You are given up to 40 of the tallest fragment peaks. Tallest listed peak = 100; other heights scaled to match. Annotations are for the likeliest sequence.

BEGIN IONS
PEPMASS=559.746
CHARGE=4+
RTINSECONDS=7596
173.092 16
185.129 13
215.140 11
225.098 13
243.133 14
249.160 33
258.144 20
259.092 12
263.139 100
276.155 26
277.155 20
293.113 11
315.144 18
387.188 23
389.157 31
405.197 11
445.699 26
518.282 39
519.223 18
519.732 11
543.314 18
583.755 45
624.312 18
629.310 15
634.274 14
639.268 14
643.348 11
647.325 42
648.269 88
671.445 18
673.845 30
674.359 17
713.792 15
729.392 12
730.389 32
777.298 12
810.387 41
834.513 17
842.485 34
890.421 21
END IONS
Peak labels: 215.140 = internal EL-CO, 225.098 = b2, 243.133 = internal EL, 258.144 = y2-H2O, 259.092 = internal EE, 276.155 = y2, 293.113 = internal YE, 387.188 = y3-H2O, 389.157 = b6²⁺, 405.197 = y3, 445.699 = b7²⁺, 518.282 = y4, 583.755 = b9²⁺, 629.310 = y5-H2O, 639.268 = b10-H2O²⁺, 647.325 = y5, 648.269 = b10²⁺, 713.792 = b11²⁺, 777.298 = b6, 810.387 = y6
Match: HSHYDHLFEEMYELEEK
Estimated confidence: very strong, 99%
Runners-up: nothing close
Mods: none
Calculated monoisotopic mass: 2234.9579 Da
Cleavages seen: 10 of 16
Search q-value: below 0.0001
Protein match: Heterodisulfide reductase subunit B (aq_392, O66713)
Taxon: Aquifex aeolicus

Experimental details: Species sampled: Aquifex aeolicus. Sample details: strain: VF5; material: cells; medium: SME mineral medium with thiosulfate under H2/CO2; time: late exponential phase; extract: total protein extract (5% SDS), S-Trap digestion. Digestion: trypsin. The mass spectrometer used was Q Exactive, with HCD as the fragmentation method.